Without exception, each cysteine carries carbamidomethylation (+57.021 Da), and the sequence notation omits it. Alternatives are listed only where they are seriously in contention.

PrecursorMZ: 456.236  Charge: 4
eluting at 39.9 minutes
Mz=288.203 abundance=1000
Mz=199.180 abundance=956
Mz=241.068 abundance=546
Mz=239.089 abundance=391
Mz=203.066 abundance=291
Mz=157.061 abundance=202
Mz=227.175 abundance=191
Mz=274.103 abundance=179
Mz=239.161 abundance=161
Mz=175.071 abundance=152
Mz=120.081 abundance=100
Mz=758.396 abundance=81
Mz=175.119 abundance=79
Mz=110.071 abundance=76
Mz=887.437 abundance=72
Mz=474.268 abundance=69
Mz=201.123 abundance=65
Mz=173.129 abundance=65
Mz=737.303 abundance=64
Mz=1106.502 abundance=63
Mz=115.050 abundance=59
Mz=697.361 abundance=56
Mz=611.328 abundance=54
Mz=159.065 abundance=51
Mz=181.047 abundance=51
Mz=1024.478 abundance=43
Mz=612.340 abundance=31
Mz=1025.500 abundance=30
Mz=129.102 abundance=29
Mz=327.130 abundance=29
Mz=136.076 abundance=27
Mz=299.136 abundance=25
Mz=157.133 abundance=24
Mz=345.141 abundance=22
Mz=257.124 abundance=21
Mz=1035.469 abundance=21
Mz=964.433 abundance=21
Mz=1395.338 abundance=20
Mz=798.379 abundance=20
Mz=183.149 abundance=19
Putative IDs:
1. IISDAANLHEFHADLR (99%)
Calculated mass: 1820.9169 Da; Intensity explained: 65%; Bonds covered: 8 of 15; Taxon: Homo sapiens; Neutral mass: 1820.915 Da; Order not shown by the fragments: S3-D4, A5-H9, A13-D14
Explained peaks:
* 110.071 = imm H
* 120.081 = imm F
* 173.129 = internal IS-28
* 175.071 = internal SD-28
* 175.119 = y1
* 199.180 = a2
* 201.123 = internal IS
* 203.066 = internal SD
* 227.175 = b2
* 257.124 = internal AAN
* 274.103 = internal SDA
* 288.203 = y2
* 345.141 = internal SDAA
* 474.268 = y4
* 611.328 = y5
* 697.361 = y12^2
* 758.396 = y6
* 798.379 = y14^2
* 887.437 = y7

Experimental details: Organism of origin: Homo sapiens. Fragmentation: HCD.